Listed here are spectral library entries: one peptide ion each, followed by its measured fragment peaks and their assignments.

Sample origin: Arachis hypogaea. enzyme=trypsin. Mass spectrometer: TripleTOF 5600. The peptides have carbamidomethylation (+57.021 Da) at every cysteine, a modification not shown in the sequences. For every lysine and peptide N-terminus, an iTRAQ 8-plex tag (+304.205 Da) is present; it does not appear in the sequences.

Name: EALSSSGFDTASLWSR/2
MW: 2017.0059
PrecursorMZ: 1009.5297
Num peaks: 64
141.095 14
145.106 19
147.110 16
159.099 23
163.101 15
175.118 21 y1
201.172 12
201.186 19
219.186 15
219.203 20
221.193 17
229.121 12
255.090 47
257.090 28
259.093 26
305.210 24 cleaved tag
324.106 15
342.124 15
423.177 14
434.248 35 b1
434.267 18
451.317 42
451.332 14
505.278 17
505.297 25 b2
564.418 14
566.320 13
571.229 13
572.229 26
572.254 16
574.229 16
590.368 14
618.401 13
633.306 12
666.313 12
683.311 21
684.323 32
705.398 13 b4
715.388 15
792.449 12 b5
796.427 12
819.505 17
820.415 62 y7
820.526 19
834.371 28
876.544 20
896.412 15
933.580 21
934.566 14
936.488 14 b7
942.549 14
978.580 16
1000.506 29 prec-H2O++
1105.644 16
1106.610 16
1198.583 19 b9
1234.621 15
1234.665 15
1313.634 17 y12
1334.695 16
1400.640 21 y13
1724.426 15
1983.156 14
2017.200 100
Match probability: 99%

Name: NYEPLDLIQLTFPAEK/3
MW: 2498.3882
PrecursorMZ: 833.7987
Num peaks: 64
136.077 12 immonium Y
143.109 13
145.105 16
169.096 11
201.179 26
212.107 14
219.193 30
242.155 18
259.089 14
308.157 12
323.221 16
325.180 22
325.196 16
326.171 62 internal-PLD
419.259 20 b1
439.259 14 y5-H2O++
451.311 67 y1
501.339 16
548.371 12
552.336 13 internal-PLDLI
564.399 12
580.354 18 y2
582.299 12
582.321 18 b2
600.400 19
651.380 16 y3
683.358 12 a3
683.443 12
701.446 21
711.346 87 b3
711.381 31
712.372 18
748.423 47
748.442 100
748.445 16 y4
748.468 48
782.496 18
870.465 12
895.502 16 y5
896.522 13
914.539 25
914.576 17
921.480 14 b5
974.460 14
996.556 16 y6
996.594 16
1019.515 12 b6-NH3
1027.645 17
1027.658 16
1027.687 14
1036.472 25
1036.507 81
1036.524 23 b6
1036.544 59
1073.597 13
1109.653 12 y7
1149.586 89
1149.603 26 b7
1149.637 49
1262.675 28
1262.683 49 b8
1262.712 30
1390.723 12 b9
1390.787 13
Match probability: 99%

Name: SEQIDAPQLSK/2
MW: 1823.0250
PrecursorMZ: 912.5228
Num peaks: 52
141.097 5
143.103 5
145.109 4
147.109 3
201.181 8
203.183 3
219.193 10
223.199 3
305.206 5
374.227 3
392.243 3 b1
404.280 3
433.232 2
451.315 6 y1
518.345 2
521.278 3 b2
533.322 2
538.349 6 y2
621.336 3
649.334 7 b3
649.372 3
650.357 3
651.444 3 y3
658.331 2
713.359 4
716.442 3
734.428 4 a4
762.435 6 b4
876.525 6
877.415 8
877.459 11 b5
877.484 9
877.554 3
883.478 3
903.481 6
904.014 3 prec-NH3++
947.578 5 y6
947.611 6
948.484 6 b6
948.522 8
949.506 5
1045.540 4 b7
1062.604 10 y7
1173.601 3 b8
1286.726 3 y9-NH3
1303.701 2
1307.682 2
1355.652 2
1373.729 3 b10
1389.691 2
1822.909 26
1823.975 100
Match probability: 99%

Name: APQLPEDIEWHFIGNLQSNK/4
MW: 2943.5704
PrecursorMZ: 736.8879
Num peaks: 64
110.071 17 immonium H
143.105 28
145.102 14
159.091 14 immonium W
163.107 11
188.113 12
201.183 36
215.123 12
219.192 41
226.117 16
259.095 100
261.100 19
285.140 12
305.211 25 cleaved tag
330.142 13
342.119 11
342.136 19
376.244 93 b1
376.261 56
433.279 13
442.271 25
442.273 15
451.313 77 y1
536.314 14
536.819 17
542.339 15
565.350 19 y2
582.336 16
582.361 21
584.253 17 internal-PEDIE
601.354 68 b3
602.342 13
640.405 15
641.400 12
641.409 17
652.375 30
652.395 59 y3
686.440 11 a4
695.416 14
695.446 14
714.442 55 b4
763.420 15 y4-NH3
770.346 16
861.526 13
867.434 12
867.468 15
879.424 12
907.379 14
972.560 30
972.581 16
973.539 12
974.565 19
996.466 37
996.513 11
1055.575 17 b7
1064.584 14 y7
1116.079 12 y16++
1167.538 11
1338.611 14
1357.759 14
1473.729 22
1767.904 16 b12
1937.980 16 b14
2052.102 14
Match probability: 99%